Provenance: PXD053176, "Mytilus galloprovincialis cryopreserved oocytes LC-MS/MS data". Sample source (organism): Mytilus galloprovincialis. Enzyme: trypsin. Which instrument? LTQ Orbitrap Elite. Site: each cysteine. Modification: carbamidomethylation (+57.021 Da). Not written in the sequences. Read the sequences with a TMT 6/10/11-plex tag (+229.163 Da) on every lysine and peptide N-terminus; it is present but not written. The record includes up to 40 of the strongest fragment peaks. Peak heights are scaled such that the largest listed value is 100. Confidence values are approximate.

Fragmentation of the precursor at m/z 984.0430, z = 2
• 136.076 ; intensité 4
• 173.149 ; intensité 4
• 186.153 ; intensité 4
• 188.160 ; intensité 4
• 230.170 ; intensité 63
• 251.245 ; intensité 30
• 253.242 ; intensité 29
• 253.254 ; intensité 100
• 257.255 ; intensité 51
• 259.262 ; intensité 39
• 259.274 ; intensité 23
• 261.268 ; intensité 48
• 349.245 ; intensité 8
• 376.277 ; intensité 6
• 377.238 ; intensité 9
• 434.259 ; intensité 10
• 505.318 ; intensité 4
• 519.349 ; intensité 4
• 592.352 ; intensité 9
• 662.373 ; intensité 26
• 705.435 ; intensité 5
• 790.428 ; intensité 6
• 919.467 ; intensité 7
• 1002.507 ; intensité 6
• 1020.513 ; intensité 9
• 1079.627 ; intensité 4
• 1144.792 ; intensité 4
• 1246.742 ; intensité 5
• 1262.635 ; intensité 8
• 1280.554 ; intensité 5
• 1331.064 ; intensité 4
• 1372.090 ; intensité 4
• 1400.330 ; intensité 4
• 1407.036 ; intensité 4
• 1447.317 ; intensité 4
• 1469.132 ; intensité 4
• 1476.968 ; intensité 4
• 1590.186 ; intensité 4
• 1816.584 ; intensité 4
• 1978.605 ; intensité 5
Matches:
- FGLDQETIEISEK - 99%
Modified residues: only the fixed ones; Molecular formula: C82[13C]8H145N17[15N]2O29; Mass error: +2.5 ppm; Backbone bonds with an ion: 10 of 12; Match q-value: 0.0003; Residues whose order the peaks leave open: L3-D4, I8-E9
Assigned peaks:
mz,ion
230.17,cleaved tag
349.25,a1
376.28,y1
377.24,b1
434.26,b2
505.32,y2
519.35,a3
592.35,y3
662.37,b4
705.44,y4
790.43,b5
919.47,b6
1002.51,b7-18
1020.51,b7
1262.64,b9